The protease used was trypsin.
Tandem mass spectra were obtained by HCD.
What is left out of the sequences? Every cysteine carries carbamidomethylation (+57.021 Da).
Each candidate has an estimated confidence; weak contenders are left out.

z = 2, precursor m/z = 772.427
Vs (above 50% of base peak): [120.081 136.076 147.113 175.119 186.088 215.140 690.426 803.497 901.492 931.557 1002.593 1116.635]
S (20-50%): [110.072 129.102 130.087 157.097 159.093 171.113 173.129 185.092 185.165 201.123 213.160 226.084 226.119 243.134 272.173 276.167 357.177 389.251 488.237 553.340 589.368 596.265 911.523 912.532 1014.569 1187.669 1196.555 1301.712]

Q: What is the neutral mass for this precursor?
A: The expression (m/z − 1.00728) × 2 evaluates to 1542.839 Da.

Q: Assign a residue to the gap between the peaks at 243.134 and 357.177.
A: A difference of 114.043 is observed; it matches asparagine (N), residue mass 114.043.

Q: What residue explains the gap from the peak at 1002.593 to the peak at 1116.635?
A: The spacing comes out at 114.042. That corresponds to asparagine (N), residue mass 114.043.

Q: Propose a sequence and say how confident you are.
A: LENANAQLTSLLTR
Certainty: 0.99

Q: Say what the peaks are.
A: [(173.13, "internal SL-28"), (175.12, "y1"), (186.09, "internal NA"), (201.12, "internal SL"), (215.14, "a2"), (243.13, "b2"), (276.17, "y2"), (357.18, "b3"), (389.25, "y3"), (589.37, "y5"), (596.27, "b6-17"), (803.50, "y7"), (931.56, "y8"), (1002.59, "y9"), (1116.64, "y10"), (1187.67, "y11"), (1301.71, "y12")]

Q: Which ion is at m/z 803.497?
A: The annotation at m/z 803.497 is y7, which stands for the last 7 residues (LTSLLTR), charge 1+.

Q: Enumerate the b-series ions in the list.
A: b2 and b3.

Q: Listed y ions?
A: y1, y2, y3, y5, y7, y8, y9, y10, y11 and y12.

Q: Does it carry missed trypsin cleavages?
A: Missed cleavages: none.